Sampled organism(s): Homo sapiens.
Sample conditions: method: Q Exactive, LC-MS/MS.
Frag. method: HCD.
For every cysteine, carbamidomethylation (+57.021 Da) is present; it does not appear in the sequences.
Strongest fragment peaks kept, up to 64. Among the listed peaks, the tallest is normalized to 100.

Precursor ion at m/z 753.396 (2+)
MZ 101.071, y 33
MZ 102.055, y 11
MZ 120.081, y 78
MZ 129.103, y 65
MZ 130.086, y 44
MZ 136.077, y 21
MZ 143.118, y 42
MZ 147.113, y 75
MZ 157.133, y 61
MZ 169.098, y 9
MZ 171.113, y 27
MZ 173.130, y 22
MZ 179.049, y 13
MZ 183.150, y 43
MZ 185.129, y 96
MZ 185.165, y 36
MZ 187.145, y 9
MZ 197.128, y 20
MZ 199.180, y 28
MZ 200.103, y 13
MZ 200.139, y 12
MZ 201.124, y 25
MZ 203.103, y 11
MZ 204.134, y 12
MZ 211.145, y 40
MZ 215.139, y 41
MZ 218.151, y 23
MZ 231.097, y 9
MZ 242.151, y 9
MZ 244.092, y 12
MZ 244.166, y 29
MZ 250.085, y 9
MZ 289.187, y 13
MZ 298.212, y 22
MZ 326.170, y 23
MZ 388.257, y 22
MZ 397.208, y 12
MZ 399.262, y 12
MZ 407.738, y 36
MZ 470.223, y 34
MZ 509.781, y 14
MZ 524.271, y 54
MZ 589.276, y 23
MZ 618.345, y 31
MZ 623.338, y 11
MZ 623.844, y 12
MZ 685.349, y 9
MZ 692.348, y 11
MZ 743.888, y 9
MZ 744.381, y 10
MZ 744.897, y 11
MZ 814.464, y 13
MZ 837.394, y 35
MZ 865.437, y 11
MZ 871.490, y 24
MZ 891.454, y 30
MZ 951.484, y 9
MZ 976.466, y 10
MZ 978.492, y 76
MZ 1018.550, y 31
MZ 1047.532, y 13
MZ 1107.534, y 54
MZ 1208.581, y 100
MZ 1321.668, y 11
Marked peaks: {"y11": 1208.581, "b2": 185.129, "y9": 978.492, "y1": 147.113, "y1-H2O": 129.103, "a2": 157.133, "y10": 1107.534, "y1-NH3": 130.086, "internal VA-CO": 143.118, "internal IT": 215.139, "y6": 618.345, "y8": 891.454, "internal VA": 171.113, "y2-NH3": 201.124, "y2": 218.151, "b3": 298.212, "y4": 388.257, "internal IT-H2O": 197.128, "y3": 289.187, "y2-H2O": 200.139, "b4": 399.262, "internal TE-CO": 203.103, "Imm-E": 102.055, "y12": 1321.668, "internal IT-CO": 187.145, "internal TE": 231.097, "internal VAA": 242.151}
Leading candidate: ALITESCITEVAAK
Confidence: 99%
Molecular formula: C64H112N16O23S
Monoisotopic mass: 1504.7807 Da
Share of listed intensity explained: 54%
Cleavages seen: 10 of 13
Protein's organism: Homo sapiens
Residues whose order the peaks leave open: A1-L2, C7-I8, T9-E10